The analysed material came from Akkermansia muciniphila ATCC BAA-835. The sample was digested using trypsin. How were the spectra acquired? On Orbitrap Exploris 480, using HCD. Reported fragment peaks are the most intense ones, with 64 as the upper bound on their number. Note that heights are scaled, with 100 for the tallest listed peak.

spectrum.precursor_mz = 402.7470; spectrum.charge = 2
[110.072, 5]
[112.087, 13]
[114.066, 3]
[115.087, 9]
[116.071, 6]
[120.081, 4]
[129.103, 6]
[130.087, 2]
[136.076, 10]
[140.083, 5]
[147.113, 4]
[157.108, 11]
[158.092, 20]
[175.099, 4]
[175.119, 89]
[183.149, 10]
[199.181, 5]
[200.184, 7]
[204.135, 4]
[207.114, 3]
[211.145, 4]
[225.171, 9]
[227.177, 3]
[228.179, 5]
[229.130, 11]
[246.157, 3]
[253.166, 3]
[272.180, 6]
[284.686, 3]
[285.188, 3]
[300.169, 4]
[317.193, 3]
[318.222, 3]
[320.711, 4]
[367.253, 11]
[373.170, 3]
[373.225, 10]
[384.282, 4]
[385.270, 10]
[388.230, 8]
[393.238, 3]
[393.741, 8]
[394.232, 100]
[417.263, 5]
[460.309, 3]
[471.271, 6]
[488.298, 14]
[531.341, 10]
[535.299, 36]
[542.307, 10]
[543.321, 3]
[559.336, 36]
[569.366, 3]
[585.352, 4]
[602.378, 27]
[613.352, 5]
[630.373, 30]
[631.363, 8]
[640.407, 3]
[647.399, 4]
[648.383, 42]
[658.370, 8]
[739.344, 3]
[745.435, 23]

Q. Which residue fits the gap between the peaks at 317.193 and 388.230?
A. Delta = 71.037; match: alanine (A) (residue mass 71.037).

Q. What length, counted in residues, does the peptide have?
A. 7 amino acid residues.

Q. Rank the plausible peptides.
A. RLFAAAR [confident]

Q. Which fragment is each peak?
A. 112.087 [imm R-NH3]; 120.081 [imm F]; 157.108 [y1-H2O]; 158.092 [y1-NH3]; 175.119 [y1]; 229.130 [y2-NH3]; 246.157 [y2]; 253.166 [b2-NH3]; 300.169 [y3-NH3]; 317.193 [y3]; 388.230 [y4]; 393.741 [precursor-H2O^2]; 394.232 [precursor-NH3^2]; 417.263 [b3]; 471.271 [b4-NH3]; 488.298 [b4]; 531.341 [a5]; 535.299 [y5]; 542.307 [b5-NH3]; 559.336 [b5]; 602.378 [a6]; 630.373 [b6]; 648.383 [y6]